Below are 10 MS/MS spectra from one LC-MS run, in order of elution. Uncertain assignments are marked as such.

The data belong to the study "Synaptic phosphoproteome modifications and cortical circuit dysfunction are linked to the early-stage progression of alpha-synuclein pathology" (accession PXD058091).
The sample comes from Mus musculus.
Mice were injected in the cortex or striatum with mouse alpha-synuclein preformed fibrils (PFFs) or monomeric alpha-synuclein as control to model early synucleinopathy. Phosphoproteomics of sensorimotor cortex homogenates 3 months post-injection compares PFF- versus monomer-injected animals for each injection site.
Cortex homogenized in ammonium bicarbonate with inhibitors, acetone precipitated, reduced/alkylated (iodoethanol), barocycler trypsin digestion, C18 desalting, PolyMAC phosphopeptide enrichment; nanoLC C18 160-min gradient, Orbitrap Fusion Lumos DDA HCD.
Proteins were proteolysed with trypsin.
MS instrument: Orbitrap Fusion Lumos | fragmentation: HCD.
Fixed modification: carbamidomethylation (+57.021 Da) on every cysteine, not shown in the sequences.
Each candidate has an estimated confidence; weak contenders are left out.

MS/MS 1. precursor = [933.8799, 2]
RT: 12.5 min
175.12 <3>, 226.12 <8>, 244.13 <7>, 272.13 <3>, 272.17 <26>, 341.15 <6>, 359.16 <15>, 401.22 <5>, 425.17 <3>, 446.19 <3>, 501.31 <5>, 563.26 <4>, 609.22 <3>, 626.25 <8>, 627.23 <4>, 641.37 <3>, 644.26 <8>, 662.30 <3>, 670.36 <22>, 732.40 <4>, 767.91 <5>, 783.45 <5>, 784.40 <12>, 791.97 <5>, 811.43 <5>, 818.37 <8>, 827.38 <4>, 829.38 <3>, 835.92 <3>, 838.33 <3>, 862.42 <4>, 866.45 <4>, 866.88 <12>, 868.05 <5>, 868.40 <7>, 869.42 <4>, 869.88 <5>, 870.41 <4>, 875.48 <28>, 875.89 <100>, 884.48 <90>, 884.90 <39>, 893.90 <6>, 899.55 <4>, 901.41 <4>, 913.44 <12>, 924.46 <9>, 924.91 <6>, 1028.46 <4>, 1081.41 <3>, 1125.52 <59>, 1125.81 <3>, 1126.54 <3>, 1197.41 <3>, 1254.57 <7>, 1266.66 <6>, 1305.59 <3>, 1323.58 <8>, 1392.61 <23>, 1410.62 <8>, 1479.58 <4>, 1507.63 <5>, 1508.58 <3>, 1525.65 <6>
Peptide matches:
- DKDSS[Phospho]EPDENPATEPR	99%
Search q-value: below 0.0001
Protein: Hepatic and glial cell adhesion molecule (Hepacam, Q640R3)
Labelled peaks:
mz,ion
175.12,y(1)
226.12,b(2)-18
244.13,b(2)
272.17,y(2)
341.15,b(3)-18
359.16,b(3)
401.22,y(3)
446.19,b(4)
563.26,y(10)^2
644.26,b(6)-98
662.30,y(12)-98^2
670.36,y(6)
784.40,y(7)
827.38,y(15)-98^2
884.90,precursor-98^2
913.44,y(8)
1028.46,y(9)
1125.52,y(10)
1197.41,b(10)
1254.57,y(11)
1323.58,y(12)-98
1410.62,y(13)-98
1525.65,y(14)-98

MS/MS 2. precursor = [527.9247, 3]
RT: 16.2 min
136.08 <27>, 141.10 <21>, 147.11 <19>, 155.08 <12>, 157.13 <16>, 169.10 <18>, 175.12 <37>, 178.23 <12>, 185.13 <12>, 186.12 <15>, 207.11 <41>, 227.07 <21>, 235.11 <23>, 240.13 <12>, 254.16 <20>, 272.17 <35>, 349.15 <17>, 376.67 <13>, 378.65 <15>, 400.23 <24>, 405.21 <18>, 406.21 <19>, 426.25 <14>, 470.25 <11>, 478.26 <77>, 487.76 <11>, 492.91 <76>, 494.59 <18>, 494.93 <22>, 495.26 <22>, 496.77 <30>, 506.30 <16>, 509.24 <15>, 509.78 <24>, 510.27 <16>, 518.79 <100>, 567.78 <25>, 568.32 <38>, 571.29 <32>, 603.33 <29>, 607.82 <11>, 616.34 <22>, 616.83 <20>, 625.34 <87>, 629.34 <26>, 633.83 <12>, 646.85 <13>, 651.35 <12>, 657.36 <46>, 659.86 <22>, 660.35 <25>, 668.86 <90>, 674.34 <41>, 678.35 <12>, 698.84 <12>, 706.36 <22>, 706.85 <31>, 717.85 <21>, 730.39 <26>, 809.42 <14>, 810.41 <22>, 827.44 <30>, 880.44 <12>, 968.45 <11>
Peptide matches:
- FSNVGLVHTS[Phospho]ERR	70%
- FSNVGLVHT[Phospho]SERR	25%
These differ only in where the modification sits.
Protein: SRC kinase signaling inhibitor 1 (Srcin1, Q9QWI6)
Labelled peaks for the leading candidate:
mz,ion
175.12,y(1)
207.11,a(2)
235.11,b(2)
349.15,b(3)
478.26,b(9)^2
518.79,y(9)-98^2
567.78,y(9)^2
568.32,y(10)-98^2
625.34,y(11)-98^2
668.86,y(12)-98^2
674.34,y(11)^2
717.85,y(12)^2

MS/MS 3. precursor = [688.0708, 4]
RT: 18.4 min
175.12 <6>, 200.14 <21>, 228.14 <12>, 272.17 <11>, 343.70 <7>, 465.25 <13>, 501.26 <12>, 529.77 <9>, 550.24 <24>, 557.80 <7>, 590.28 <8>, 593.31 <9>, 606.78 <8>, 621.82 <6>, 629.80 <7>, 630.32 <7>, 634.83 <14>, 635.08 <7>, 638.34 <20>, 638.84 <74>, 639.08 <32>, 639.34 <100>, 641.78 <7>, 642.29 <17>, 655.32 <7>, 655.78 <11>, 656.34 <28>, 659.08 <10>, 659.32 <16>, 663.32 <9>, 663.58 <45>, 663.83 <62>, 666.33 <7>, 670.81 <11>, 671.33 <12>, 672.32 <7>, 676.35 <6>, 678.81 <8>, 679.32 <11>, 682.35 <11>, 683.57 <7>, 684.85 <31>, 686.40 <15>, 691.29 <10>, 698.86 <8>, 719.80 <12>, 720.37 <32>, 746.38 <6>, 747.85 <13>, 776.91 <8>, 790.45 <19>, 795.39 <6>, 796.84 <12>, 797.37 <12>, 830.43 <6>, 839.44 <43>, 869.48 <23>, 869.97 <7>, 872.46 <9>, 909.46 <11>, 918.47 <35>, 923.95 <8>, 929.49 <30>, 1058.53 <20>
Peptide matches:
- GSLSRHPS[Phospho]S[Phospho]QLAGPGVEGGEGTQKPR	65%
Labelled peaks:
mz,ion
175.12,y(1)
272.17,y(2)
343.70,y(6)^2
465.25,y(9)^2
529.77,y(10)^2
550.24,b(10)-98^2
606.78,b(11)-98^2
638.34,b(6)
655.78,b(11)^2
656.34,y(13)^2
663.58,precursor-98^4
663.83,precursor-98^4 iso1
670.81,b(13)-98^2
683.57,precursor-18^4
684.85,y(14)^2
686.40,y(6)
691.29,b(12)^2
719.80,b(13)^2
720.37,y(15)^2
747.85,b(15)-98^2
776.91,y(16)^2
796.84,b(15)^2
872.46,y(8)
929.49,y(9)
1058.53,y(10)

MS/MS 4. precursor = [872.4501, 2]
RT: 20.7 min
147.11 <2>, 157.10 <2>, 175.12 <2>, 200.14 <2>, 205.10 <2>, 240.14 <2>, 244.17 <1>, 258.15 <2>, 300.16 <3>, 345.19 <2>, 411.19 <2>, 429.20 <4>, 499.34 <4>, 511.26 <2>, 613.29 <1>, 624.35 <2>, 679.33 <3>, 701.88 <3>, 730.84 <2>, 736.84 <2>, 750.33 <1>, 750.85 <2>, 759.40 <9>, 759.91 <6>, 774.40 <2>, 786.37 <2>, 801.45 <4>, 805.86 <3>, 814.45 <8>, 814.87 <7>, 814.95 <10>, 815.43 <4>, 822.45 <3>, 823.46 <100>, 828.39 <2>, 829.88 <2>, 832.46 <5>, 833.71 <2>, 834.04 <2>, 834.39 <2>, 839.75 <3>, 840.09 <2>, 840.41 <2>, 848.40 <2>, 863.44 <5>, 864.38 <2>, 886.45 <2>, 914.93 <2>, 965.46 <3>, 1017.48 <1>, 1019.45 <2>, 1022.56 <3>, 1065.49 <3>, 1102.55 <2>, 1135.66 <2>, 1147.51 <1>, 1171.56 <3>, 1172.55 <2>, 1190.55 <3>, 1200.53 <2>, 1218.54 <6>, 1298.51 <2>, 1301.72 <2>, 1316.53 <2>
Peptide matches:
- SRTPS[Phospho]LPTPPTREPK	90%
- S[Phospho]RTPSLPTPPTREPK	5%
These differ only in where the modification sits.
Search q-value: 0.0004
Protein: Microtubule-associated protein tau (Mapt, P10637)
Labelled peaks for the leading candidate:
mz,ion
147.11,y(1)
244.17,y(2)
345.19,b(3)
511.26,b(5)-98
624.35,b(6)-98
701.88,b(13)-98^2
822.45,b(8)-98
823.46,precursor-98^2
863.44,precursor-18^2
1017.48,b(9)
1022.56,y(9)
1135.66,y(10)
1301.72,y(12)-98

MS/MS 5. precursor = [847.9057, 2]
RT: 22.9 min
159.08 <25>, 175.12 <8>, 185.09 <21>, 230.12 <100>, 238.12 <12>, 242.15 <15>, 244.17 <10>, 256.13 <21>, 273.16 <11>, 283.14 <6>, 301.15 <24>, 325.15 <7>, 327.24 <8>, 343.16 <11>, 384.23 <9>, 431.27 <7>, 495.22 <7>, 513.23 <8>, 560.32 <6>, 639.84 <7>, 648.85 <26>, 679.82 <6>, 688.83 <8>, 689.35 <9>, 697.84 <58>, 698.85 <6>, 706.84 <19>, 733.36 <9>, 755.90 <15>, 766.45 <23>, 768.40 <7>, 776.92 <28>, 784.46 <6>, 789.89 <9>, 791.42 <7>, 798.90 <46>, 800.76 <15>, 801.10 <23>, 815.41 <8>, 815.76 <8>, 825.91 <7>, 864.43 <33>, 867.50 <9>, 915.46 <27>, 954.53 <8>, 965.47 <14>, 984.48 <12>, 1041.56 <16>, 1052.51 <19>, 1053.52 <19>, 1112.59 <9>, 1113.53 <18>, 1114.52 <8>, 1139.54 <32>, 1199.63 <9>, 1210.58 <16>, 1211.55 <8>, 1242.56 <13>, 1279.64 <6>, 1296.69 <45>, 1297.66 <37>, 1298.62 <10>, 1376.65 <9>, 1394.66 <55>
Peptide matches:
- SAAAPSASSTPTAIAS[Phospho]PK	98%
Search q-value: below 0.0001
Protein: Gamma-aminobutyric acid receptor subunit alpha-3 (Gabra3, P26049)
Labelled peaks:
mz,ion
159.08,b(2)
185.09,internal-PS
230.12,b(3)
238.12,internal-APS-18
244.17,y(2)
256.13,internal-APS
273.16,a(4)
283.14,b(4)-18
301.15,b(4)
343.16,internal-PSAS
384.23,y(4)-98
648.85,y(14)-98^2
688.83,y(14)-18^2
697.84,y(14)^2
733.36,y(15)^2
766.45,y(8)-98
864.43,y(8)
867.50,y(9)-98
954.53,y(10)-98
965.47,y(9)
1041.56,y(11)-98
1052.51,y(10)
1053.52,y(10) iso1
1112.59,y(12)-98
1139.54,y(11)
1199.63,y(13)-98
1210.58,y(12)
1296.69,y(14)-98
1376.65,y(14)-18
1394.66,y(14)

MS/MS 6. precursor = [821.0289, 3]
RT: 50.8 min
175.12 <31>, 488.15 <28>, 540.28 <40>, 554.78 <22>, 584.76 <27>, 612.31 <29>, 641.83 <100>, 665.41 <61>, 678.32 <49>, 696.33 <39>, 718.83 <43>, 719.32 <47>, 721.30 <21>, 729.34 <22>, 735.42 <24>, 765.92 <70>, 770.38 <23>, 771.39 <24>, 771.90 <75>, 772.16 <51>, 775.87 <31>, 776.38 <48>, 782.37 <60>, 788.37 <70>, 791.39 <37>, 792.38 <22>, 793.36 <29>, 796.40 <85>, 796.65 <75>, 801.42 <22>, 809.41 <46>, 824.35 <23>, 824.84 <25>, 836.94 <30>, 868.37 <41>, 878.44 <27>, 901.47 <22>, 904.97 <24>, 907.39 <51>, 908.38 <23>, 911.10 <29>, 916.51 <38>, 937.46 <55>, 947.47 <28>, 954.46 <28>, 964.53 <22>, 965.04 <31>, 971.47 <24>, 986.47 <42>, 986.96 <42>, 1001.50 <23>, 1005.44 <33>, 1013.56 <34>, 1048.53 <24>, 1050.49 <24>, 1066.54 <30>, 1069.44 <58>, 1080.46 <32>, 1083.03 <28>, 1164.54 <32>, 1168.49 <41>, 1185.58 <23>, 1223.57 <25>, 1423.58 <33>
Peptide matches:
- RSSAGS[Phospho]LESNVEGSIISS[Phospho]PHMR	40%
- RSS[Phospho]AGSLESNVEGSIISS[Phospho]PHMR	20%
- RS[Phospho]SAGSLESNVEGSIISS[Phospho]PHMR	20%
These differ only in where the modification sits.
Protein: IQ motif and Sec7 domain 1 (Iqsec1, E9PUA3)
Labelled peaks for the leading candidate:
mz,ion
175.12,y(1)
540.28,y(4)
584.76,b(11)^2
696.33,y(6)-98
721.30,b(14)^2
770.38,b(8)-98
788.37,precursor-98^3
809.41,y(7)-98
868.37,b(8)
907.39,y(7)
971.47,b(10)-98
1066.54,y(10)-98
1069.44,b(10)
1164.54,y(10)
1168.49,b(11)
1423.58,b(14)-18

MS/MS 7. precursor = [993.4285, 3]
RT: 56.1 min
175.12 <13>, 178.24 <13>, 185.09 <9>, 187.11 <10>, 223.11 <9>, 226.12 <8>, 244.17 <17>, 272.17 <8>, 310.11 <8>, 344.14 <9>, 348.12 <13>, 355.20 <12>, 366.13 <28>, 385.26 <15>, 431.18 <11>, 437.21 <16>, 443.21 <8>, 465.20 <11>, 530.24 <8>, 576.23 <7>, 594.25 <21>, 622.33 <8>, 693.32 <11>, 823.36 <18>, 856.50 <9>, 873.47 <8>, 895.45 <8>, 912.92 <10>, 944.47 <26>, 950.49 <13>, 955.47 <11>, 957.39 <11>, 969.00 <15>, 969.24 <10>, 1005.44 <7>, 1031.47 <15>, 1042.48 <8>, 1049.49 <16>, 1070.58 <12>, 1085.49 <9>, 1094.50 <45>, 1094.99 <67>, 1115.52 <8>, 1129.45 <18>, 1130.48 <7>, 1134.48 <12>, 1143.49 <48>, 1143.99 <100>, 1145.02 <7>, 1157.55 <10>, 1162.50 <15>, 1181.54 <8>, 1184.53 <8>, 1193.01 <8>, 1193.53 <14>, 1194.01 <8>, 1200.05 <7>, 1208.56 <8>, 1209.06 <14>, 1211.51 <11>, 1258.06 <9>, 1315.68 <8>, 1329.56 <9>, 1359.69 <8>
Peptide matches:
- YSDVEVPASVTGHSFASDGDSGTCS[Phospho]PLR	65%
- YSDVEVPASVTGHSFASDGDS[Phospho]GTCSPLR	15%
- YSDVEVPASVTGHSFASDGDSGT[Phospho]CSPLR	10%
These differ only in where the modification sits.
Protein: Alpha-adducin (Add1, Q9QYC0)
Labelled peaks for the leading candidate:
mz,ion
175.12,y(1)
223.11,a(2)
344.14,internal-DVE
348.12,b(3)-18
355.20,internal-VPAS
366.13,b(3)
385.26,y(3)
431.18,internal-SDVE
437.21,a(4)
443.21,internal-DVEV
465.20,b(4)
576.23,b(5)-18
594.25,b(5)
693.32,b(6)
957.39,y(8)
1031.47,y(10)-98
1094.50,y(22)-98^2
1094.99,y(22)-98^2 iso1
1129.45,y(10)
1134.48,y(22)-18^2
1143.49,y(22)^2
1143.99,y(22)^2 iso1
1208.56,y(24)-98^2
1209.06,y(24)-98^2 iso1

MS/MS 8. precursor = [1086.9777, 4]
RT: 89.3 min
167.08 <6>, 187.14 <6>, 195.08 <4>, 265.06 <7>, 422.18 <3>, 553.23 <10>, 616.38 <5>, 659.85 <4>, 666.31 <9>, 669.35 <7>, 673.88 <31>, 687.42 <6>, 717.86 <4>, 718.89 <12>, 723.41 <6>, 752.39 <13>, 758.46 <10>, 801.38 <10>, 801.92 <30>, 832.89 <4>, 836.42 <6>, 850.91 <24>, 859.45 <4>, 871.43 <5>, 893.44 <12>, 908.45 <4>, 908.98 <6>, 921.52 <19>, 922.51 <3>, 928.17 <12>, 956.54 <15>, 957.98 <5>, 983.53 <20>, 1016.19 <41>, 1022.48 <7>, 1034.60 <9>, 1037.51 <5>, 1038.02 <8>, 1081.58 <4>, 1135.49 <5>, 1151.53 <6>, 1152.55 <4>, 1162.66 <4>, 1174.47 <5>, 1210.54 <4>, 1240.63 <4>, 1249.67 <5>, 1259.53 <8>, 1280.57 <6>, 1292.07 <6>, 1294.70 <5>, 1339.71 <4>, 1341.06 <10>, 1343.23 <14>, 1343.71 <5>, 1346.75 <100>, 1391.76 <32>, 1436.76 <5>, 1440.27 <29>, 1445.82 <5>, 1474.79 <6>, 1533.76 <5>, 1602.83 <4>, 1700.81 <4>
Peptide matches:
- LNAMLHIDS[Phospho]DEEDHEFQQDLGYPSSLEEEGGLIMCSR	90%
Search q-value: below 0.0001
Protein: E3 ubiquitin-protein ligase HECW2 (Hecw2, Q6I6G8)
Labelled peaks:
mz,ion
422.18,y(3)
553.23,y(4)
666.31,y(5)
832.89,y(15)^2
836.42,y(7)
893.44,y(8)
1022.48,y(9)
1151.53,y(10)
1174.47,b(19)^2
1210.54,b(21)-98^2
1259.53,b(21)^2
1280.57,y(11)
1292.07,b(22)-98^2
1341.06,b(22)^2

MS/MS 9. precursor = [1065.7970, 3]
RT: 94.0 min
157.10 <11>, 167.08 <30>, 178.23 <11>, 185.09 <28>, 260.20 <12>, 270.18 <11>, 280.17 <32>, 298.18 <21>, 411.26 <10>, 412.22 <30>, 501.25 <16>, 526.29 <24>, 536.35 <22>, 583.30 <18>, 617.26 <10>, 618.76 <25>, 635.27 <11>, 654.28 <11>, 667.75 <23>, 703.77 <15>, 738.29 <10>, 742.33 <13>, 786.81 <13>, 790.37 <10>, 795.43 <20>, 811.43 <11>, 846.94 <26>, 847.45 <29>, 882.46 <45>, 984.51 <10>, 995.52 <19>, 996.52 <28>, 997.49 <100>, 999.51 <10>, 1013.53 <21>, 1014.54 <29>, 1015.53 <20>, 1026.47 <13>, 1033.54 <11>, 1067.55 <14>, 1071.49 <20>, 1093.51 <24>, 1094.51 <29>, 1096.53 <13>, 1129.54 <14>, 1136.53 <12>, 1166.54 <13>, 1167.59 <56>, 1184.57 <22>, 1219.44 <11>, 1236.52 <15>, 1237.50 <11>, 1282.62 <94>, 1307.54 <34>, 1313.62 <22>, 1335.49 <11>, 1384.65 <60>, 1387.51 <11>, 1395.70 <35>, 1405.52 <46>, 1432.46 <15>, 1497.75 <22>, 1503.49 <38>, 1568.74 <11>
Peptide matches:
- HYTVGS[Phospho]YDS[Phospho]FDAPSLIDGIDSGSDYIIK	70%
- HYTVGS[Phospho]Y[Phospho]DSFDAPSLIDGIDSGSDYIIK	5%
These differ only in where the modification sits.
Labelled peaks for the leading candidate:
mz,ion
260.20,y(2)
280.17,internal-PSL-18
298.18,internal-PSL
411.26,internal-PSLI
501.25,b(4)
526.29,internal-PSLID
536.35,y(4)
667.75,b(11)-98^2
795.43,y(7)
846.94,y(16)^2
847.45,y(16)^2 iso1
882.46,y(8)
997.49,y(9)
1167.59,y(11)
1219.44,b(10)-98
1282.62,y(12)
1395.70,y(13)
1405.52,b(12)-98
1432.46,b(11)
1503.49,b(12)
Probable co-eluting peptide: TAFDEAIAELDTLSEESYK, charge 2, m/z 1066.51; its peaks: b(6) 635.27, y(6) 742.33, y(9) 1071.49, y(10) 1184.57, y(11) 1313.62, y(12) 1384.65

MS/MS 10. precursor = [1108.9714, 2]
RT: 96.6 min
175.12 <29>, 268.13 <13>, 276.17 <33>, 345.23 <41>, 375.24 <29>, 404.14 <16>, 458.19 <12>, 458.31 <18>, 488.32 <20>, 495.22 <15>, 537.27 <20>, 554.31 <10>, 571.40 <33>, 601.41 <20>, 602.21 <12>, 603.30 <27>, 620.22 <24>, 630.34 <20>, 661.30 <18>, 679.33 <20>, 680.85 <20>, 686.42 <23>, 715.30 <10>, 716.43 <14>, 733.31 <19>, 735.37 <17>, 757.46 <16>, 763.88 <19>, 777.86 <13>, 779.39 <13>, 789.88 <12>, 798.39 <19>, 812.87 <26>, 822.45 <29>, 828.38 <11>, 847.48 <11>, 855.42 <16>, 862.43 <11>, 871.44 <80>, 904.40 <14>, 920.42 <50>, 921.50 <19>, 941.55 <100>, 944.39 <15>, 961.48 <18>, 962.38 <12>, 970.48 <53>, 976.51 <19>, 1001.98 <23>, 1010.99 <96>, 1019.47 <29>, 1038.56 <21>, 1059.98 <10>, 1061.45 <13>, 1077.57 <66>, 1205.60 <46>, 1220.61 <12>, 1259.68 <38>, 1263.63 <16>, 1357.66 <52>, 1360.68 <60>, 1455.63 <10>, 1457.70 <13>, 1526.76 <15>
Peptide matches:
- [Gln->pyro-Glu]-QSLNS[Phospho]PS[Phospho]PGETEMDLLVTR	90%
- [Gln->pyro-Glu]-QS[Phospho]LNSPS[Phospho]PGETEMDLLVTR	5%
These differ only in where the modification sits.
Labelled peaks for the leading candidate:
mz,ion
175.12,y(1)
276.17,y(2)
375.24,y(3)
488.32,y(4)
495.22,b(5)-98
601.41,y(5)
680.85,y(12)^2
716.43,y(6)
763.88,y(14)-98^2
812.87,y(14)^2
847.48,y(7)
904.40,y(16)-98^2
944.39,y(16)-18^2
976.51,y(8)
1059.98,precursor-98^2
1077.57,y(9)
1263.63,y(11)
1360.68,y(12)
1526.76,y(14)-98